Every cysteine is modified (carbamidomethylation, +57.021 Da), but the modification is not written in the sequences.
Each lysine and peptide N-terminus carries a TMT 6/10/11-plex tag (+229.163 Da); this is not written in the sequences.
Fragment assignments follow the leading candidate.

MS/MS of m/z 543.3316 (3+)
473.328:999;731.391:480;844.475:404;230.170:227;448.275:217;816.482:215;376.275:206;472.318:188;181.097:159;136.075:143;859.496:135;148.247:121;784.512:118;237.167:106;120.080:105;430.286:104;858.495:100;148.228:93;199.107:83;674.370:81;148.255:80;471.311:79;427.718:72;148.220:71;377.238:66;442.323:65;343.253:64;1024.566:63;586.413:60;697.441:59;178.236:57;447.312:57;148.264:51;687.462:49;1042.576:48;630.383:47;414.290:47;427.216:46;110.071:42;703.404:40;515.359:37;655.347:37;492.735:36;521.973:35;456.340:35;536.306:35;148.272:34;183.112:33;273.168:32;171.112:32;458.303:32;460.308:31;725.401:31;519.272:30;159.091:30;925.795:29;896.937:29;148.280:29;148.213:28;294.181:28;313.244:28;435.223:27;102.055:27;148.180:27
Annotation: y1 +K at 376.275; y2 +P at 473.328; y2^2+ at 237.167; y3 +I at 586.413; y4 +T at 687.462; y5 +P at 784.512; b1 +F at 377.238; b2 +A at 448.275; b4 +PE at 674.370; b5 +G at 731.391; b6 +L at 844.475; b8 +PT at 1042.576; b8-H2O at 1024.566; a6 at 816.482; int(GL) at 171.112; int(PT-H2O) at 181.097; int(PT) at 199.107; E immonium at 102.055; F immonium at 120.080; intact tag at 230.170
Potential peptides:
1. FAPEGLPTIPK	0.99
Chemical formula: C72[13C]8H128N14[15N]2O19; Calculated mass: 1626.9751 Da; Share of listed intensity explained: 60%; Bond coverage: 9 of 10; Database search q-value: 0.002; Protein match: Inter-alpha-trypsin inhibitor heavy chain 4 (ITIH4, A0ABI7XZM6); Precursor neutral mass: 1626.973 Da; Peptide ends: one end was not made by the enzyme

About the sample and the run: The sample derives from Felis catus. Conditions of this sample: material: kidney medulla. The digest was prepared with trypsin. The experiment used Orbitrap Fusion Lumos as its mass spectrometer.